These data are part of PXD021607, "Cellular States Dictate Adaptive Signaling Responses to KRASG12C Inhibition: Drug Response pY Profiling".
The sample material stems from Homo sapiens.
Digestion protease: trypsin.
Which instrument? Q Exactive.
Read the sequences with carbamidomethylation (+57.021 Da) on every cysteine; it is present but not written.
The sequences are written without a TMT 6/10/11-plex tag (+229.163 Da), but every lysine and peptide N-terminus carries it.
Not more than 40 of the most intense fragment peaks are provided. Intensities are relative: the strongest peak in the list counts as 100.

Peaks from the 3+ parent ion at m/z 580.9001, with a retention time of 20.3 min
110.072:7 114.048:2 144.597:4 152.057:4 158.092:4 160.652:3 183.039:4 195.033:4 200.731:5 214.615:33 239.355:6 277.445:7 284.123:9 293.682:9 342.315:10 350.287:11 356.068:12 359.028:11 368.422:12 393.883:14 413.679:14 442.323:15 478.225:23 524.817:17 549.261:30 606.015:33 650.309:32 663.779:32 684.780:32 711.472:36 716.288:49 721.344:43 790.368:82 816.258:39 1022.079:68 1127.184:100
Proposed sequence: Y[+79.9663]ENHS[+79.9663]ATAESSR (99%)
Modified residues: phosphorylation on Y1 and phosphorylation on S5
Elemental formula: C62[13C]4H104N19[15N]O31P2
Intensity explained: 33%
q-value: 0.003
Source protein: Receptor-type tyrosine-protein phosphatase kappa (PTPRK, Q15262)
Residues: 831-842
Species: Homo sapiens
Measured neutral mass: 1739.678 Da
Residues whose order the peaks leave open: Y1-N3, H4-S5, E9-R12
Fragment ions: 110.072 -> imm. H, 158.092 -> y1-NH3+, 478.225 -> y4+, 549.261 -> y5+, 650.309 -> y6+, 716.288 -> b3+, 721.344 -> y7+, 790.368 -> y8-H3PO4+